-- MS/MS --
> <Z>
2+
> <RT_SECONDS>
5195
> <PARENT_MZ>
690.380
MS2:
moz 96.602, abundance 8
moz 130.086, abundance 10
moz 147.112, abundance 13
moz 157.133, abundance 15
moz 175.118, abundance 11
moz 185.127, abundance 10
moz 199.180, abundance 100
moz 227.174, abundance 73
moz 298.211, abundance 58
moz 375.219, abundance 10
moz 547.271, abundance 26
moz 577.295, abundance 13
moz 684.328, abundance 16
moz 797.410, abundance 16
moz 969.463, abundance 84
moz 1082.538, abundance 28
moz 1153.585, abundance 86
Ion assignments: y1 = 147.112, y3 = 375.219, y5 = 547.271, y6 = 684.328, y7 = 797.410, y9 = 969.463, y10 = 1082.538, y11 = 1153.585, y11²⁺ = 577.295, b2 = 227.174, b3 = 298.211, y1-NH3 = 130.086, a2 = 199.180, internal IA-CO = 157.133, internal IA = 185.127
Proposed sequence: IIAIGDLHGDLDK - 99%
Calculated monoisotopic mass: 1378.7456 Da
Share of listed intensity explained: 97%
Cleavages seen: 8 of 12
Protein: Calcineurin-like phosphoesterase domain-containing protein (CHLRE_03g185200v5, A8IRJ2)
Residues: 104-116

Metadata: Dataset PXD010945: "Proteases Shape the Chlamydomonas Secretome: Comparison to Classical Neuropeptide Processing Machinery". The sample material stems from Chlamydomonas reinhardtii. Protease used: trypsin. Acquisition instrument: Orbitrap Fusion.